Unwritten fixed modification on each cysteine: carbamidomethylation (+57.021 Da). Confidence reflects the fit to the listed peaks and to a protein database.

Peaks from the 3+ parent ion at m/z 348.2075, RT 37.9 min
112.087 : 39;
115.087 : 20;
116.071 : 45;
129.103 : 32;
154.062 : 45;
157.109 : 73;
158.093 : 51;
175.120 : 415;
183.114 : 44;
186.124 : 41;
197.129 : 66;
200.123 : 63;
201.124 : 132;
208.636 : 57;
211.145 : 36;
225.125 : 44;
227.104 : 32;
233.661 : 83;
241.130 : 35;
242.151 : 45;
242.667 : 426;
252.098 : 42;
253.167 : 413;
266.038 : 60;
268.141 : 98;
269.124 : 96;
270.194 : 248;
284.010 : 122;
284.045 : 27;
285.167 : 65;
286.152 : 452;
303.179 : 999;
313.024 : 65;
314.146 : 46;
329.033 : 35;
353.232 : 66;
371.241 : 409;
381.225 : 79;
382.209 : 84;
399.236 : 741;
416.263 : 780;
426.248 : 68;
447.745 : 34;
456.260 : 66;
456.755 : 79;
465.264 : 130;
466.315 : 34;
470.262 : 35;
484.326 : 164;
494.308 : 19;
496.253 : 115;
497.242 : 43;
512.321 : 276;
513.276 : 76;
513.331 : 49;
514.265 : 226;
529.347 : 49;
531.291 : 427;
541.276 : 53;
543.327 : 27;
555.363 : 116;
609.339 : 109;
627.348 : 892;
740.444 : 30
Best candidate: LRELDLQR [high]
Chemical formula: C44H79N15O14
Monoisotopic mass: 1041.5931 Da
Share of listed intensity explained: 76%
Protein match: Transforming growth factor beta activator LRRC33 (NRROS, Q86YC3)
Position in protein: 183-190
Taxon: Homo sapiens
Measured neutral mass: 1041.601 Da
Order taken from the database: none
Annotated peaks: R-NH3 immonium = 112.087; y1-H2O = 157.109; y1-NH3 = 158.093; y1 = 175.120; b3^2 = 200.123; y3^2 = 208.636; internal LQ = 242.151; b2-NH3 = 253.167; b2 = 270.194; y2-H2O = 285.167; y2-NH3 = 286.152; y2 = 303.179; a3 = 371.241; b3-H2O = 381.225; b3-NH3 = 382.209; b3 = 399.236; y3 = 416.263; y7-H2O^2 = 456.260; y7-NH3^2 = 456.755; y7^2 = 465.264; internal LDLQ = 470.262; a4 = 484.326; b4-H2O = 494.308; b4 = 512.321; y4-H2O = 513.276; y4-NH3 = 514.265; y4 = 531.291; b5-H2O = 609.339; b5 = 627.348

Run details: The biological material was derived from Homo sapiens. The enzyme used for digestion was trypsin. Acquired with HCD fragmentation.